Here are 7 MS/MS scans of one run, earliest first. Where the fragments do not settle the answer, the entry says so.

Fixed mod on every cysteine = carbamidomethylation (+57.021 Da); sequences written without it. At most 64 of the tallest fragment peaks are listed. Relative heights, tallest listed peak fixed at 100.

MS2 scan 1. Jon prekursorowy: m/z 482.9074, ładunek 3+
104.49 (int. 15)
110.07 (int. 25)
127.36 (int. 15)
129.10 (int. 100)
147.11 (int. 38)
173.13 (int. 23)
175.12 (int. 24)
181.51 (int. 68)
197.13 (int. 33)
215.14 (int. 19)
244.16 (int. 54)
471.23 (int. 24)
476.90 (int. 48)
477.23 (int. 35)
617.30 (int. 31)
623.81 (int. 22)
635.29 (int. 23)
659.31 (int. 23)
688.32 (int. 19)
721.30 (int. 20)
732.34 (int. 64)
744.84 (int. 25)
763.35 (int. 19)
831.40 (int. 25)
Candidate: no peptide assigned

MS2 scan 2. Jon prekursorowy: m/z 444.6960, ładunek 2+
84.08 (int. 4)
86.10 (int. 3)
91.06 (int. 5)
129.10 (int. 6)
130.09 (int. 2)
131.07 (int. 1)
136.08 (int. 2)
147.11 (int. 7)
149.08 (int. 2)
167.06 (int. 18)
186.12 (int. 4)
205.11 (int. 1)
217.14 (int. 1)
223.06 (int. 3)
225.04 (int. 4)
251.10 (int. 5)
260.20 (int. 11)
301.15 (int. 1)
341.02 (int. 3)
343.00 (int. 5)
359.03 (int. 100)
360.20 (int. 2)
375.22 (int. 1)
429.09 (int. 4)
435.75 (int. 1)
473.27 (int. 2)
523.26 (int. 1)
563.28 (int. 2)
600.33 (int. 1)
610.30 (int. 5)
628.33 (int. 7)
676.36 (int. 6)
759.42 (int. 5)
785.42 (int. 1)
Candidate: unidentified

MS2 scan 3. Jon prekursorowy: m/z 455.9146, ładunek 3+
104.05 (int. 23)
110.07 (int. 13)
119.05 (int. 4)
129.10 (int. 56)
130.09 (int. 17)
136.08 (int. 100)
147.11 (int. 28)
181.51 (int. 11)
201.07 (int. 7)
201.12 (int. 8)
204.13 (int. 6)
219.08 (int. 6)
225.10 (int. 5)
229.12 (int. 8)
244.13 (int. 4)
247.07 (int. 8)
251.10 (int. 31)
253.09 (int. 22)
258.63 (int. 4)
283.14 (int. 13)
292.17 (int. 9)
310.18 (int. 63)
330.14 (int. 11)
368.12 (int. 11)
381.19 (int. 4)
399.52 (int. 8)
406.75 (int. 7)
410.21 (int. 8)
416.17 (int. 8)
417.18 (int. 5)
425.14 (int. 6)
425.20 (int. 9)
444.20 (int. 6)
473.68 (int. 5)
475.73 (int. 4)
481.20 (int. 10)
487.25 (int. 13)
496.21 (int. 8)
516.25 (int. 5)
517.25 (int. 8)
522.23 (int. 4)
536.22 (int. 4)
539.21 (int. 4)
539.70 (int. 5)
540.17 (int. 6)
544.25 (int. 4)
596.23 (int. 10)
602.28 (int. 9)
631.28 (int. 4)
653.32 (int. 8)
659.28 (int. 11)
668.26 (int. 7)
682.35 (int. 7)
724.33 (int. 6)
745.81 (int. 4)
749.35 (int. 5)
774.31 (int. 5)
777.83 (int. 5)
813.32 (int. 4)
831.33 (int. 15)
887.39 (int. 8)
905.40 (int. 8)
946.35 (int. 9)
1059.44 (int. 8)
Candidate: LRAEPDHMVLGK (medium)
Identified fragments: imm M at 104.05 | imm H at 110.07 | y1-H2O at 129.10 | y1-NH3 at 130.09 | y1 at 147.11 | y2 at 204.13 | b7^2+ at 410.21 | b8^2+ at 475.73 | b9-H2O^2+ at 516.25 | b6 at 682.35

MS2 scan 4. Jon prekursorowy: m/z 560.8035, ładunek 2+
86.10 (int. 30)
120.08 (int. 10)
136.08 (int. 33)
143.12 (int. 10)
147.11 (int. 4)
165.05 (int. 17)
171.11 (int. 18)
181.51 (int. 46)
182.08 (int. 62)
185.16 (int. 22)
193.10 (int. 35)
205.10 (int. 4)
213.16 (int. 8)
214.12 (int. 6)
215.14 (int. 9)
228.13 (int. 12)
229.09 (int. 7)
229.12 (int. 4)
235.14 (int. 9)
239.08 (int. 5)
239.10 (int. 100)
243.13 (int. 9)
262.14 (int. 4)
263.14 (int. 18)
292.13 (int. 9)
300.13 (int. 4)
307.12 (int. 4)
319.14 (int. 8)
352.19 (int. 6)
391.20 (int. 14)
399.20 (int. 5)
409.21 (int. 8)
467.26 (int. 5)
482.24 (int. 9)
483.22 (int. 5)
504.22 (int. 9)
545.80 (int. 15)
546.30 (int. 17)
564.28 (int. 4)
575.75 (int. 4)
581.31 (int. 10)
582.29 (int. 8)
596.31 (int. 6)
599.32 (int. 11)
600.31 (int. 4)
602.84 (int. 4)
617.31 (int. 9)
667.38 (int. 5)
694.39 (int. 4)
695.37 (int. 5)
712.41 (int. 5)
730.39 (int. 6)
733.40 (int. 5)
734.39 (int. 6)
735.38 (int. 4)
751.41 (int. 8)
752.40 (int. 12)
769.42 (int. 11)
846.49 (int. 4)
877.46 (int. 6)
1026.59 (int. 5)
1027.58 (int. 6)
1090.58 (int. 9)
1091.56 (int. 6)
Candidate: no confident match

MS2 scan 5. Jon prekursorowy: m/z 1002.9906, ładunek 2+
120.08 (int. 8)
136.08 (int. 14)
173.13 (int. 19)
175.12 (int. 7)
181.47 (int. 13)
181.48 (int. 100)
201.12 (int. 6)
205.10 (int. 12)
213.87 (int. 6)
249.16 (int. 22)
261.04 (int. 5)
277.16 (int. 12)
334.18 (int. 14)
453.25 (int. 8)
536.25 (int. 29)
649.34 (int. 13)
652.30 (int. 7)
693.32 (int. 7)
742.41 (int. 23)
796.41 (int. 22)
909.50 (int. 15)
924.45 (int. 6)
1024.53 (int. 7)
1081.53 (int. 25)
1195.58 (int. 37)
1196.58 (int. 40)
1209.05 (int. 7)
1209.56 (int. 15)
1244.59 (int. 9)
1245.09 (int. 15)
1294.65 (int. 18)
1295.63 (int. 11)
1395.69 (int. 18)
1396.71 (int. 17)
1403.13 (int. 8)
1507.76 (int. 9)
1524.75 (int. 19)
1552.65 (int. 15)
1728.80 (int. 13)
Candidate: YIGFETVNGDIFICTQK (high)
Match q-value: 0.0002; Taxon: Homo sapiens
Identified fragments: imm F at 120.08 | imm Y at 136.08 | TV-CO internal at 173.13 | TV internal at 201.12 | GF internal at 205.10 | a2 at 249.16 | b2 at 277.16 | b3 at 334.18 | y4 at 536.25 | y5 at 649.34 | b6-H2O at 693.32 | y6 at 796.41 | y7 at 909.50 | b8 at 924.45 | y8 at 1024.53 | y9 at 1081.53 | y10 at 1195.58 | y10 iso1 at 1196.58 | b11 at 1209.56 | y11 at 1294.65 | y12 at 1395.69 | y13 at 1524.75 | y15 at 1728.80

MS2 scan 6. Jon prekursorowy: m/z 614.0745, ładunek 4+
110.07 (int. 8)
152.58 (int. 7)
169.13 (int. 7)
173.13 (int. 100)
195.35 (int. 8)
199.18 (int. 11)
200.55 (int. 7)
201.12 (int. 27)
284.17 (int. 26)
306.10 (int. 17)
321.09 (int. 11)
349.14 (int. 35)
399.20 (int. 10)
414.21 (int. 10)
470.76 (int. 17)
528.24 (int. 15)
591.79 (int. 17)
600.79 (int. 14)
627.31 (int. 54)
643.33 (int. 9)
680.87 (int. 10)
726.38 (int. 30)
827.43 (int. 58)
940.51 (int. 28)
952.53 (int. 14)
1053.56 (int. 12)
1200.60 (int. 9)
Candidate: TVM[+15.9949]AMGILHTIDTILTVVEDHK (low); else TVMAM[+15.9949]GILHTIDTILTVVEDHK (very low)
The fragments leave the site open.
Taxon: Homo sapiens
Identified fragments for the first candidate: imm H at 110.07 | a2 at 173.13 | b2 at 201.12 | y2 at 284.17 | y3 at 399.20 | y7^2+ at 414.21 | y8^2+ at 470.76 | y4 at 528.24 | y5 at 627.31 | y6 at 726.38 | y7 at 827.43 | y8 at 940.51 | y17^2+ at 952.53 | y19^2+ at 1053.56

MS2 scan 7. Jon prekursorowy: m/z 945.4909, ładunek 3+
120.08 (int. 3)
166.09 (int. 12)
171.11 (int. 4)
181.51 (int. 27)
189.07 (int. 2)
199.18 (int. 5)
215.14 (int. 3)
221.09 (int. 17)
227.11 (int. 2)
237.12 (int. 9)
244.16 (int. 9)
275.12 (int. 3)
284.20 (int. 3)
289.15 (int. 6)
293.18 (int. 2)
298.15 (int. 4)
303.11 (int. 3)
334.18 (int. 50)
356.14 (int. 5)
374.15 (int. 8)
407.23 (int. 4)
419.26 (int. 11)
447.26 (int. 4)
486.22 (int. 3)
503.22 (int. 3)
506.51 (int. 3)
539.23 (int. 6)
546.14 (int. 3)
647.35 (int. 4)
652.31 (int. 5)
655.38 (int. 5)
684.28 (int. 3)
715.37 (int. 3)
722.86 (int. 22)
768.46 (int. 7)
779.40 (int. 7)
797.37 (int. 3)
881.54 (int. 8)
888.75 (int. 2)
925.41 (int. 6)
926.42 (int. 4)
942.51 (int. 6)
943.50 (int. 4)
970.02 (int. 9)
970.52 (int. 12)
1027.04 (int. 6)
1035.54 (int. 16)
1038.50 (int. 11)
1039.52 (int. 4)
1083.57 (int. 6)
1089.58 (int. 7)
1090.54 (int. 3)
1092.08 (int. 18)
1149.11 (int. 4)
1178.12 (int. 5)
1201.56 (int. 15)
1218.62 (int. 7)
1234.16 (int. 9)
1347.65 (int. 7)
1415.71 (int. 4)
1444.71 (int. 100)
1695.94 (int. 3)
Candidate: unidentified
Some peaks fit a peptide that may have been co-isolated: YGLIPEEFFQFLYPK (2+), giving b2 at 221.09 | y2 at 244.16 | b3 at 334.18 | y3 at 407.23 | y7 at 942.51 | y8 at 1089.58 | y9 at 1218.62 | y11 at 1444.71

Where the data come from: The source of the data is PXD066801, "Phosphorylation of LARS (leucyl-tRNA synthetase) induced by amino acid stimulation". In terms of species, the sample is from Homo sapiens. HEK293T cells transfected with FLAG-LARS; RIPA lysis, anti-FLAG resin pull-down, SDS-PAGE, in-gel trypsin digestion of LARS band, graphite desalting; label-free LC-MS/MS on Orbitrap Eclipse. Recorded for this sample: strain: HEK293T; material: cells; genotype: overexpression of FLAG-tagged LARS; extract: anti-FLAG affinity purification, in-gel digest of LARS band. The digesting enzyme was trypsin. What were the spectra measured on? Orbitrap Eclipse.